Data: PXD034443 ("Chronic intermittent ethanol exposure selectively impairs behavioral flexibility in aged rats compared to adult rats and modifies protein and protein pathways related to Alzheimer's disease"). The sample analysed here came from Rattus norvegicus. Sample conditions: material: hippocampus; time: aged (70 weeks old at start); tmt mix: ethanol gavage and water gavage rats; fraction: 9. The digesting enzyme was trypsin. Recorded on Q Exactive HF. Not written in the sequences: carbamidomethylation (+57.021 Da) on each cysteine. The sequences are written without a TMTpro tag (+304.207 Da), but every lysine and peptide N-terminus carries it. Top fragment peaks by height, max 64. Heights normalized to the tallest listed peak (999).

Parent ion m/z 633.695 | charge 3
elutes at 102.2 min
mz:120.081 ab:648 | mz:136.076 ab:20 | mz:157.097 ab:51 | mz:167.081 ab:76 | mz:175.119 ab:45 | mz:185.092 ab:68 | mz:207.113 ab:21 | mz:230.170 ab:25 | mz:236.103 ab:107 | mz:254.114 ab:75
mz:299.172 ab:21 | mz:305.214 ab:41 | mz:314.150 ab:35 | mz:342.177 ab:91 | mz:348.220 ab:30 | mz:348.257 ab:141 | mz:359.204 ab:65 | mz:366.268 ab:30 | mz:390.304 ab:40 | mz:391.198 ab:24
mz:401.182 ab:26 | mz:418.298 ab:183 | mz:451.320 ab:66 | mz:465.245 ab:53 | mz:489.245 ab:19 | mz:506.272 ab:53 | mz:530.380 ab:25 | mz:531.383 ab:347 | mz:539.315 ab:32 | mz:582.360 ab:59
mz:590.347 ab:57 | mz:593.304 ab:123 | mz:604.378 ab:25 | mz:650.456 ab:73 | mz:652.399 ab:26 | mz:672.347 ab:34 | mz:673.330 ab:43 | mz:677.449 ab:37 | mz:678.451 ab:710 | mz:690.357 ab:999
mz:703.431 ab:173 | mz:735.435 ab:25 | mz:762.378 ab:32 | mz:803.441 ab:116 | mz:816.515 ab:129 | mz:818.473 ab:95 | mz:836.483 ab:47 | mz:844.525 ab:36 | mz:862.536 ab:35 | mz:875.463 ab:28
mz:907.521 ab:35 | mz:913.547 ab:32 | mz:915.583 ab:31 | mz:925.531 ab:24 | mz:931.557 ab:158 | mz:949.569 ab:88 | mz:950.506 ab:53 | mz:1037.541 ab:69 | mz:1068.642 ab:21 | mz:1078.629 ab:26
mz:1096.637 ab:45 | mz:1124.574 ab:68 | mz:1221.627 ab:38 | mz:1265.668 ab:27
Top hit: LLFPSSFLPSFPSR (99%)
Modified residues: only the fixed ones | Molecular formula: C86[13C]7H140N18[15N]2O22 | Calculated mass: 1898.0627 Da | Explained intensity: 73% | Backbone bonds with an ion: 12 of 13 | Neutral mass: 1898.063 Da | Residues whose order the peaks leave open: P12-S13
Marked peaks: {"imm. F": 120.081, "internal PS-CO": 157.097, "internal PS-H2O": 167.081, "y1+": 175.119, "internal PS": 185.092, "tag ion": 305.214, "y3-NH3+": 342.177, "y3+": 359.204, "a1+": 390.304, "b1+": 418.298, "y4-NH3+": 489.245, "y4+": 506.272, "b2+": 531.383, "y5+": 593.304, "a3+": 650.456, "y6-H2O+": 672.347, "y6-NH3+": 673.330, "b3+": 678.451, "y6+": 690.357, "y7+": 803.441, "b5-H2O+": 844.525, "b5+": 862.536, "b6-H2O+": 931.557, "b6+": 949.569, "y8+": 950.506, "y9+": 1037.541, "a7+": 1068.642, "b7-H2O+": 1078.629, "b7+": 1096.637, "y10+": 1124.574, "y11+": 1221.627}